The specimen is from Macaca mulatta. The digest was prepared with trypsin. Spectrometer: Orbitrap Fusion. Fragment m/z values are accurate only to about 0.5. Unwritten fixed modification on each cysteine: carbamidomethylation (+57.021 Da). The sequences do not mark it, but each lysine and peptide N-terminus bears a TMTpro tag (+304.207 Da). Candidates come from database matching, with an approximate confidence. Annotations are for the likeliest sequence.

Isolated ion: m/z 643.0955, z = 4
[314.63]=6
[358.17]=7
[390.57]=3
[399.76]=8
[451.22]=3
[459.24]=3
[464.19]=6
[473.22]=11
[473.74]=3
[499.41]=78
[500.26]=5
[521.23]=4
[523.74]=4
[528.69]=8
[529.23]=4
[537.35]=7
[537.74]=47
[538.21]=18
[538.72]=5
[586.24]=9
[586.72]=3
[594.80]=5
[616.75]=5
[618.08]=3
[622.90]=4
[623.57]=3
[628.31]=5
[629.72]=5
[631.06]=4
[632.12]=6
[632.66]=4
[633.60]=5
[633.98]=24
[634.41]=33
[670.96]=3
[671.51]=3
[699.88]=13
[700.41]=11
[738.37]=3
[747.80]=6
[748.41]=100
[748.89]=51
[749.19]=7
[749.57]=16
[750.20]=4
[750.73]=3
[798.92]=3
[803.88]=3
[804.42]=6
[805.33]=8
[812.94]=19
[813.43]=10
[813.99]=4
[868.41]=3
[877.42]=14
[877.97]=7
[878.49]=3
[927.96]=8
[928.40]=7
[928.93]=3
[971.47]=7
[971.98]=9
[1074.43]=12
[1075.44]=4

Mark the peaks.
699.88 is y9^2, 748.41 is y10^2, 812.94 is y11^2, 877.42 is y12^2, 927.96 is y13^2, 971.98 is y14^2, 628.31 is b3, 473.22 is b6^2, 1074.43 is b7, 537.74 is b7^2, 586.24 is b8^2, 634.41 is b9^2, 499.41 is b2 or y10^3, 1075.44 is b7 M+1

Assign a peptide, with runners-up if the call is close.
1. GHESTEEPPLFSSYKPR [99%]

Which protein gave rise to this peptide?
Amine oxidase (EGK_14339, G7MNG0), residues 276 to 292; number of other genes with the same peptide: 1.

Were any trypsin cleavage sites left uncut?
No missed sites.